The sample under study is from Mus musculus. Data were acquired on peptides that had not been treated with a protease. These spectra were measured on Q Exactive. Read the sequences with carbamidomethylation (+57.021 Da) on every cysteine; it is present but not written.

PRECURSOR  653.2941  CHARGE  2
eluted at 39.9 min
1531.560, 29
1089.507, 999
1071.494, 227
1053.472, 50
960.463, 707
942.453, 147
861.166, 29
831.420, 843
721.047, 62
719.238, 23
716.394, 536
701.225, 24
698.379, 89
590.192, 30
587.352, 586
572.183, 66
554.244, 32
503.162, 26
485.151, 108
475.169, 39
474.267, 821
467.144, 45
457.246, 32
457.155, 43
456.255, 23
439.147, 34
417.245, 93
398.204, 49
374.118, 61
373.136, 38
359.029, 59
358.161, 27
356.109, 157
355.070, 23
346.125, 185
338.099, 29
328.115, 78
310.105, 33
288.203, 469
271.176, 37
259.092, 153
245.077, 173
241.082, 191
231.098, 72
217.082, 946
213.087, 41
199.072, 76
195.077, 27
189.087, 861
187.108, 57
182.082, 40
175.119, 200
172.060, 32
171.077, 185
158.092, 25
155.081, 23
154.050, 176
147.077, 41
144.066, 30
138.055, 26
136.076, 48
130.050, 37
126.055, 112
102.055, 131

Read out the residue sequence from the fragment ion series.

The precursor sits at m/z 653.2941 with charge 2+, so the neutral mass is 1304.574 Da.

The y series goes from the C-terminus, and its starting value is water plus a proton (19.018):
y1 175.119: +156.101 = R
y2 288.203: +113.084 = L/I
y3 417.245: +129.042 = E
y4 474.267: +57.022 = G
y5 587.352: +113.085 = L/I
y6 716.394: +129.042 = E
y7 831.420: +115.026 = D
y8 960.463: +129.043 = E
y9 1089.507: +129.044 = E
Going from the last y ion to the whole peptide (MH+): 216.07 = a gap that could be D + T, or E + S

b series, N-terminal residue first, counted from a proton (1.007):
b2 217.082: +216.075 = a gap that could be D + T, or E + S
b3 346.125: +129.043 = E
b4 475.169: +129.044 = E
b5 590.192: +115.023 = D
b6 719.238: +129.046 = E

Partial sequence: <gap 216.075>EEDELGELR. Each L may be isoleucine.

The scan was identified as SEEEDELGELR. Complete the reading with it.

Gap 216.075 -> SE (216.075)
The whole peptide comes to 1304.573 Da, against 1304.574 measured.

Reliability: 99%
Explained peaks: y1 175.12 | y2 288.20 | y3 417.25 | y4 474.27 | y5 587.35 | y6 716.39 | y7 831.42 | y8 960.46 | y9 1089.51 | b2 217.08 | b3 346.13 | b4 475.17 | b5 590.19 | b6 719.24 | y1-NH3 158.09 | y2-NH3 271.18 | y4-H2O 456.26 | y4-NH3 457.25 | y6-H2O 698.38 | y8-H2O 942.45 | y9-H2O 1071.49 | b2-H2O 199.07 | b3-H2O 328.12 | b4-H2O 457.16 | b5-H2O 572.18 | b6-H2O 701.23 | a2 189.09 | int EE-CO 231.10 | int EE-H2O 241.08 | int ED 245.08 | int EE 259.09 | int EED-H2O 356.11 | int DEL 358.16 | int EED 374.12 | int EEED 503.16 | imm E 102.06